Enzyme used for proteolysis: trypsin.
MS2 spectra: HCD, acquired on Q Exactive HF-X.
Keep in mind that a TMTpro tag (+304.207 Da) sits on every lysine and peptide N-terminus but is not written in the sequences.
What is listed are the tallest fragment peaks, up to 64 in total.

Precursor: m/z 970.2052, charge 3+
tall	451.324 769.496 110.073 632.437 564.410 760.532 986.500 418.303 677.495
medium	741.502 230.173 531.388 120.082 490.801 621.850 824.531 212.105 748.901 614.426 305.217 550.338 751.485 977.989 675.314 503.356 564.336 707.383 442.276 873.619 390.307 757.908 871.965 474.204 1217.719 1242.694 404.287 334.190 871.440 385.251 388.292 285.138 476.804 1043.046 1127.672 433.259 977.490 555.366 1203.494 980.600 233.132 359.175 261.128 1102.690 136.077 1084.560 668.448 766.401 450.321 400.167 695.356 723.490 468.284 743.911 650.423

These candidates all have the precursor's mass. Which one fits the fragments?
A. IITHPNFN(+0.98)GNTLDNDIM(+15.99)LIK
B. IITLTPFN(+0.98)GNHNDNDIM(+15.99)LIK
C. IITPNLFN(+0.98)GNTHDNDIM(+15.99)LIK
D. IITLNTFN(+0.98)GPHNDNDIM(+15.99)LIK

A, namely IITHPNFN(+0.98)GNTLDNDIM(+15.99)LIK. Matched fragment ions of the b and y series: 20 for A, 10 for B, 10 for C and 10 for D.

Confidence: very strong, 99%
Fragment annotation:
* 110.073 = immonium H
* 120.082 = immonium F
* 212.105 = internal PN
* 233.132 = internal IM(+15.99)-CO
* 261.128 = internal IM(+15.99)
* 305.217 = cleaved tag
* 359.175 = internal PNF
* 385.251 = b4++
* 390.307 = a1
* 418.303 = b1
* 451.324 = y1
* 474.204 = internal PNFN(+0.98)
* 490.801 = b6++
* 531.388 = b2
* 564.336 = b7++
* 564.410 = y2
* 614.426 = b3-H2O
* 621.850 = b8++
* 632.437 = b3
* 677.495 = y3
* 707.383 = b10++
* 741.502 = a4
* 748.901 = b11-H2O++
* 751.485 = b4-H2O
* 757.908 = b11++
* 760.532 = y4-CH4SO
* 769.496 = b4
* 824.531 = y4
* 871.965 = b13++
* 873.619 = y5-CH4SO
* 977.490 = b15-H2O++
* 977.989 = b15-NH3++
* 980.600 = b6
* 986.500 = b15++
* 1043.046 = b16++
* 1102.690 = y7-CH4SO
* 1127.672 = b7
* 1217.719 = y8-CH4SO
* 1242.694 = b8